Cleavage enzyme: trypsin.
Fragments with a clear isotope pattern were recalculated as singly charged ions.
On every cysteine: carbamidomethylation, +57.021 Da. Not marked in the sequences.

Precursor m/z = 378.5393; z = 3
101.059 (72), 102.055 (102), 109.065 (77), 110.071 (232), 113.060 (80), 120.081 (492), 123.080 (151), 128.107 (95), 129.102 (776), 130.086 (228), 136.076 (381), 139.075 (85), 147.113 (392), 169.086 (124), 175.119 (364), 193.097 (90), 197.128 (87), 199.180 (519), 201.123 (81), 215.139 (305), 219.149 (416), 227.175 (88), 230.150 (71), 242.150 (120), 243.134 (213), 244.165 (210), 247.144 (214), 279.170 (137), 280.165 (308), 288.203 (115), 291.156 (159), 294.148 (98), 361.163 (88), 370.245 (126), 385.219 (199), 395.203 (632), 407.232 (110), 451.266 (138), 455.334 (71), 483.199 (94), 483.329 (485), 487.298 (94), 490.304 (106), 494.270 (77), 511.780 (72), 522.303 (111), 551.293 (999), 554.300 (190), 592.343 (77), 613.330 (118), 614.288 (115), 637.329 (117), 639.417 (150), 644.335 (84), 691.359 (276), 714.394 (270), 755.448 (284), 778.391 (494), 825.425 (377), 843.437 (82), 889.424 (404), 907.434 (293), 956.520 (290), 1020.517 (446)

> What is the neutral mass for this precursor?
1132.596 Da, calculated as (m/z − 1.00728) × 3.

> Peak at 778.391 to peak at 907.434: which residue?
Gap 129.043: glutamate (E), residue mass 129.043.

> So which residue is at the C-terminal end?
Lysine [K].

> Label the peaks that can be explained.
- y1, 147.113
- y2, 294.148
- y3, 407.232
- y4, 554.300
- y5, 691.359
- y6, 778.391
- y7, 907.434
- y8, 1020.517
- b2, 227.175
- y1-18, 129.102
- y1-17, 130.086
- y2-64, 230.150
- y4-64, 490.304
- y6-64, 714.394
- y7-64, 843.437
- y7-18, 889.424
- y8-64, 956.520
- a2, 199.180
- imm. E, 102.055
- imm. H, 110.071
- imm. F, 120.081

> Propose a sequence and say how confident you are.
LLESHFLM(+15.99)K
Match confidence: 0.99
Next best: none found